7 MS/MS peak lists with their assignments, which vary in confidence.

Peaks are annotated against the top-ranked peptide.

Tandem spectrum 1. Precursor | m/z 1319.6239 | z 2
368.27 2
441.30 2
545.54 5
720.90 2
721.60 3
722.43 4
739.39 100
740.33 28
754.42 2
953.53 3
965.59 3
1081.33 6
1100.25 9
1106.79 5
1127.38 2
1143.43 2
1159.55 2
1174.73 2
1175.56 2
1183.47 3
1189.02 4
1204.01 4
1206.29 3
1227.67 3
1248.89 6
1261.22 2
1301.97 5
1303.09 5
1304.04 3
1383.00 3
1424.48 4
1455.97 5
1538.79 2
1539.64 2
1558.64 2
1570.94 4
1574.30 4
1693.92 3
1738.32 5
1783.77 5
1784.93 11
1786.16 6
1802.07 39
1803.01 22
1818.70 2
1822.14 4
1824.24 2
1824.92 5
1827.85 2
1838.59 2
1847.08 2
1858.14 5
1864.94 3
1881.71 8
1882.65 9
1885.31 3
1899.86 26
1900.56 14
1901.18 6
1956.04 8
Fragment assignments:
739.39: y6+
1802.07: b17-H3PO4+
740.33: y6+ 13C
1899.86: b17+
1803.01: b17-H3PO4+ 13C
1882.65: b17-H2O+ 13C
1881.71: b17-H2O+
1956.04: y16+
1858.14: y16-H3PO4+
545.54: y4+
1455.97: y12+
722.43: y6-NH3+
1570.94: y13+
721.60: y6-H2O+
1183.47: b11+
1206.29: y20++
953.53: y8+
441.30: b5+
1538.79: b14+
1539.64: b14+ 13C
754.42: b8+
Candidate sequences:
1. GGINVLEAS[+79.9663]M[+15.9949]DQLNM[+15.9949]TLPPWAIR (0.99)
Share of listed intensity explained: 64%
Backbone bonds with an ion: 10 of 22

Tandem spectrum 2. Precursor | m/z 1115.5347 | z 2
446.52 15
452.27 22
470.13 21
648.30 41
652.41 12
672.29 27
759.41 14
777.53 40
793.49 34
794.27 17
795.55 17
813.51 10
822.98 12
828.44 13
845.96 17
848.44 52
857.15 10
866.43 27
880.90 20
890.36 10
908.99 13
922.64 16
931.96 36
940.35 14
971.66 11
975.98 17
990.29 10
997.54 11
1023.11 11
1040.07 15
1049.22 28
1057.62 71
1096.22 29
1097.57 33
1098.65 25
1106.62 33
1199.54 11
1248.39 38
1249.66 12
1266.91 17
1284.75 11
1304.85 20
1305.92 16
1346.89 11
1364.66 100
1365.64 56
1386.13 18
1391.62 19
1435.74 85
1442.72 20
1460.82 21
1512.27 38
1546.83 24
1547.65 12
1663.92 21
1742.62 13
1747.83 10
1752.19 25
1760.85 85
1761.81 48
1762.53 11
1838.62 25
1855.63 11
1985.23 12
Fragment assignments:
1364.66: y13+
1760.85: y17+
1435.74: y14+
1365.64: y13+ 13C
848.44: b9-H2O+
1761.81: y17+ 13C
648.30: b7-H2O+
777.53: b8-H2O+
1106.62: precursor-H2O++
866.43: b9+
672.29: y6+
452.27: b5-H2O+
470.13: b5+
1460.82: b16-H3PO4+
1663.92: y16+
1304.85: b14+
880.90: y17++
1391.62: b15+
795.55: b8+
922.64: y18-H2O++
1305.92: b14+ 13C
828.44: y8-H3PO4+
997.54: y9+
1855.63: b19+
Candidate sequences:
1. SPLATPVEAPAQAASS[+79.9663]PEAEVK (0.55)
2. SPLATPVEAPAQAAS[+79.9663]SPEAEVK (0.45)
Positional isomers that this scan does not fully resolve.

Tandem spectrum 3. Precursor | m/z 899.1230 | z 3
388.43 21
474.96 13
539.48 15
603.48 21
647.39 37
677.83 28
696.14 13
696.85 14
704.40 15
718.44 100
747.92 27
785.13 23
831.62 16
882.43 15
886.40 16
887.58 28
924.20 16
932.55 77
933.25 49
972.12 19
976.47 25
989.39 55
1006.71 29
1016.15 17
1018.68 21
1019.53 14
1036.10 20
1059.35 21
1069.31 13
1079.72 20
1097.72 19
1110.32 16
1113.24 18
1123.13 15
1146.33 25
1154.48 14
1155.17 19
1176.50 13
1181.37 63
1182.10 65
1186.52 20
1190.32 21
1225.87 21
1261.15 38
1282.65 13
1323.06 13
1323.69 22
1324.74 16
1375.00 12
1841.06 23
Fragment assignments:
718.44: y8+
932.55: b17++
1181.37: b23-H2O++
989.39: y11+ or b18++
1261.15: b25++
647.39: y7+
677.83: y14-H2O++
747.92: b14-H3PO4++
976.47: b19-H3PO4++
1323.69: b12+
1190.32: b23++
603.48: y13++
388.43: y4+
1225.87: b24++
1079.72: b10-H2O+
1186.52: y24-H3PO4++
1097.72: b10+
1016.15: b19-H2O++
924.20: b17-H2O++
831.62: y9+
1324.74: b12+ 13C
1154.48: b22++
696.85: b13-H3PO4++
1282.65: y25-H2O++
Candidate sequences:
1. LLQLETLQASLLS[+79.9663]TDSAIADGSAAAR (0.40)
2. LLQLETLQASLLSTDS[+79.9663]AIADGSAAAR (0.30)
3. LLQLET[+79.9663]LQASLLSTDSAIADGSAAAR (0.15)
4. something unlisted (0.15)
Positional isomers that this scan does not fully resolve.

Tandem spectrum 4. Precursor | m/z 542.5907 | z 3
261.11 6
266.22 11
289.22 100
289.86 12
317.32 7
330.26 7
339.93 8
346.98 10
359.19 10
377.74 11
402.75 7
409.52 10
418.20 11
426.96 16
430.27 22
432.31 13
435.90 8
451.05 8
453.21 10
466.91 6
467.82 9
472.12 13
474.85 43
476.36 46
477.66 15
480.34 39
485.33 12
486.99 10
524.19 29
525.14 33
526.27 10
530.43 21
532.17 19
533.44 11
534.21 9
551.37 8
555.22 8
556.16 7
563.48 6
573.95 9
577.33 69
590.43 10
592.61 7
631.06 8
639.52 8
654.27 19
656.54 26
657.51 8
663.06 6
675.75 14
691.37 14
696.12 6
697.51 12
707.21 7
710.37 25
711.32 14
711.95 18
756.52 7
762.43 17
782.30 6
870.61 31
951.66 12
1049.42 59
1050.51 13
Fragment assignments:
289.22: y5++
577.33: y5+
1049.42: b10+
476.36: b10-H3PO4++
480.34: y4+
525.14: b10++
710.37: b7+
430.27: b8-H2O++
711.32: b7+ 13C
1050.51: b10+ 13C
485.33: y9-H2O++
467.82: b9++
573.95: b11++
639.52: b6+
317.32: y3+
Candidate sequences:
1. LPSEVLAS[+79.9663]GDPYAAR (0.99)
Share of listed intensity explained: 44%
Backbone bonds with an ion: 6 of 14

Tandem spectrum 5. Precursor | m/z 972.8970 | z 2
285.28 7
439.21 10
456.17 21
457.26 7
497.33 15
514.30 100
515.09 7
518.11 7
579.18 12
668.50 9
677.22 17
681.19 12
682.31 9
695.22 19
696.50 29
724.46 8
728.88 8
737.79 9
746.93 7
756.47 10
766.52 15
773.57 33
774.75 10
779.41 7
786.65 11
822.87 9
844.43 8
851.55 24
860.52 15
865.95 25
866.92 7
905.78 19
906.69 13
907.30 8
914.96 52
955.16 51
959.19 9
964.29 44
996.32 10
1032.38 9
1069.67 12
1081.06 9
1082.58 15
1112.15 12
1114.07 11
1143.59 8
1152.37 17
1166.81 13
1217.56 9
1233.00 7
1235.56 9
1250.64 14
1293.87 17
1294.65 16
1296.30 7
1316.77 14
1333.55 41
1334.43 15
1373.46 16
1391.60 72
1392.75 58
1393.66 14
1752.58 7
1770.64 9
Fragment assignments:
514.30: y5+
1391.60: y14+
1392.75: y14+ 13C
964.29: precursor-H2O++
1333.55: b13-H3PO4+
773.57: y16-H3PO4++
696.50: y14++
851.55: b9-H3PO4+
456.17: b4-H3PO4+
695.22: y6+
677.22: y6-H2O+
1293.87: y14-H3PO4+
766.52: y7+
497.33: y5-NH3+
1334.43: b13-H3PO4+ 13C
1250.64: b12+
681.19: b7-H3PO4+
996.32: y9+
1770.64: b17+
668.50: y7-H3PO4+
1032.38: b10-H2O+
457.26: b4-H3PO4+ 13C
779.41: b7+
285.28: b2-NH3+
1752.58: b17-H2O+
Candidate sequences:
1. WDAT[+79.9663]PGAGLTEAT[+79.9663]PGANR (0.99)
Share of listed intensity explained: 54%
Backbone bonds with an ion: 7 of 17

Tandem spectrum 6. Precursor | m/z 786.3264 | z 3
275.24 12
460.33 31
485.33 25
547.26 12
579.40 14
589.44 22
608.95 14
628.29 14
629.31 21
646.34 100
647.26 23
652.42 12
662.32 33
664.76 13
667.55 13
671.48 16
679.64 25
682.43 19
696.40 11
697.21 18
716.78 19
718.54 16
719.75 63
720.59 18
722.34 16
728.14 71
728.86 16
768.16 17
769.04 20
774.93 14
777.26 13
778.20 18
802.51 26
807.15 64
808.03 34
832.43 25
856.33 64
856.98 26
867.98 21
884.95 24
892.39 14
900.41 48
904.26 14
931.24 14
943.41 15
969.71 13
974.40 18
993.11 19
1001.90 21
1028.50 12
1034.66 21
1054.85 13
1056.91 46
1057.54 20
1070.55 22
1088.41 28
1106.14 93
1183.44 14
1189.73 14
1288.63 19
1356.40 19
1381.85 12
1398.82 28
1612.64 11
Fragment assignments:
646.34: y7+
1106.14: b22++
807.15: b15++
856.33: b16++
900.41: b18-H3PO4++
1056.91: b22-H3PO4++
460.33: y5+
802.51: y9+
884.95: b17++
647.26: y7+ 13C
1070.55: b21++
589.44: y6+
629.31: y7-NH3+
993.11: b20-H3PO4++ or y20-NH3++
716.78: y15++
1183.44: b10+
628.29: y7-H2O+
664.76: b13-H3PO4++
275.24: y3+
652.42: y14++
1612.64: b15+
Candidate sequences:
1. LELS[+79.9663]SGEEEEGGEEGVGEGQGAK (0.50)
2. LELSS[+79.9663]GEEEEGGEEGVGEGQGAK (0.45)
Positional isomers that this scan does not fully resolve.

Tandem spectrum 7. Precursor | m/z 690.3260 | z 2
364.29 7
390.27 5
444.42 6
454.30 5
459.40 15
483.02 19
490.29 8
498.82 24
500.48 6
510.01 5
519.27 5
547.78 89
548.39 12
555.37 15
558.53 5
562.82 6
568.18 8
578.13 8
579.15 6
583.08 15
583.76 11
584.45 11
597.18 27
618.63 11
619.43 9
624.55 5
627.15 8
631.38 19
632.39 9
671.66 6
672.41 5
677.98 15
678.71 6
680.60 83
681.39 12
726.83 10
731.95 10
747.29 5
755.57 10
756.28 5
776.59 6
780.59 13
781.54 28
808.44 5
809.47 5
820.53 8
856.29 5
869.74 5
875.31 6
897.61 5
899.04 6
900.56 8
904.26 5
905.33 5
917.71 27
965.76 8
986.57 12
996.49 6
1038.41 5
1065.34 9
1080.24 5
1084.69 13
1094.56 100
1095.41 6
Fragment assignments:
1094.56: y10+
547.78: y10++
555.37: y11-H3PO4++
1065.34: b10+
875.31: b8-H2O+
996.49: y10-H3PO4+
1095.41: y10+ 13C
454.30: a5+
1038.41: b11-H3PO4+
Candidate sequences:
1. TAIPVDES[+79.9663]ATAPK (0.85)
2. TAIPVDESAT[+79.9663]APK (0.15)
Positional isomers that this scan does not fully resolve.
Share of listed intensity explained: 28%
Backbone bonds with an ion: 2 of 12

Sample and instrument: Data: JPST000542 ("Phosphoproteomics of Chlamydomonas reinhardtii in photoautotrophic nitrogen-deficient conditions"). The study asks which phosphorylation events depend on the kinase TAR1 in Chlamydomonas reinhardtii under photoautotrophic nitrogen-deficient conditions with air containing 5% CO2. Wild type, the tar1-1 mutant and a third line (C1, probably a complemented line) were sampled at 0, 0.5 and 6 h, with four replicates each, for phosphoproteomics. Digestion was done with trypsin. Note that the instrument was LTQ Orbitrap. Expect fragment mass errors of up to 0.5 m/z.